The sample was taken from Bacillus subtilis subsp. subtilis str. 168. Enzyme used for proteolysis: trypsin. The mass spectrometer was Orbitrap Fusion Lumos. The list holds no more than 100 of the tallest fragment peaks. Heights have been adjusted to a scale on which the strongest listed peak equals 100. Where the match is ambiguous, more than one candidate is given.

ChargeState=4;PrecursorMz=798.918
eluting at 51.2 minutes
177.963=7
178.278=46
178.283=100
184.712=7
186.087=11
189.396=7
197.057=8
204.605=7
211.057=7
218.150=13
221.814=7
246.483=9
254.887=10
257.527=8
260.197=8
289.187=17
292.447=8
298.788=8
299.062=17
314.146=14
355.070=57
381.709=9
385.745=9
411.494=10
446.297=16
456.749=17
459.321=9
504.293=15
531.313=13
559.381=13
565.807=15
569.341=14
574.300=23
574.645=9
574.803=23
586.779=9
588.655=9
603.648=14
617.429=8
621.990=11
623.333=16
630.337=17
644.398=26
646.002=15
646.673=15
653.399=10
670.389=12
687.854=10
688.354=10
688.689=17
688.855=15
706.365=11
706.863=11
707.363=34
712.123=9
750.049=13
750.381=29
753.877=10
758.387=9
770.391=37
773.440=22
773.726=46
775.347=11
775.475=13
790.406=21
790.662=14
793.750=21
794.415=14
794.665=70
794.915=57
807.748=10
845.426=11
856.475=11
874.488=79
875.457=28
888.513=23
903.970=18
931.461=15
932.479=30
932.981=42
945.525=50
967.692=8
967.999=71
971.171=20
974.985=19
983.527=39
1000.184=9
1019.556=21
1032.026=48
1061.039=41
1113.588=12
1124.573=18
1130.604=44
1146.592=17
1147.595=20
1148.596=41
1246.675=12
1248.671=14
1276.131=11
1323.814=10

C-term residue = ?
K = lysine.

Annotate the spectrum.
y2 +AK 218.150 | y3 +A 289.187 | y5 +EI 531.313 | y6 +I 644.398 | y7 +E 773.440 | y8 +T 874.488 | y9 +A 945.525 | y11 +GQ 1130.604 | y11(2+) 565.807 | b4 504.293 | b8 931.461 | b12(2+) 706.365 | b13(2+) +Q 770.391 | b15(2+) +PL 875.457 | b16(2+) +G 903.970 | b17(2+) +G 932.479 | b17(3+) 621.990 | b18(2+) +A 967.999 | b19(2+) +Q 1032.026 | b19(3+) 688.354 | b20(3+) +G 707.363 | b21(2+) +Q 1124.573 | b21(3+) 750.049 | b22(3+) +A 773.726 | y8-18 856.475 | y11-17 1113.588 | p-18(4+) 794.415 | p-17(4+) 794.665 | int(GGA) 186.087 | int(QGQ) 314.146 | b19(3+) isotope 688.689 | b12(2+) isotope 706.863 | b21(3+) isotope 750.381 | p-17(4+) isotope 794.915 | b17(2+) isotope 932.981

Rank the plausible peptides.
RYALPNSEVMIHQPLGGAQGQATEIEIAAK 98%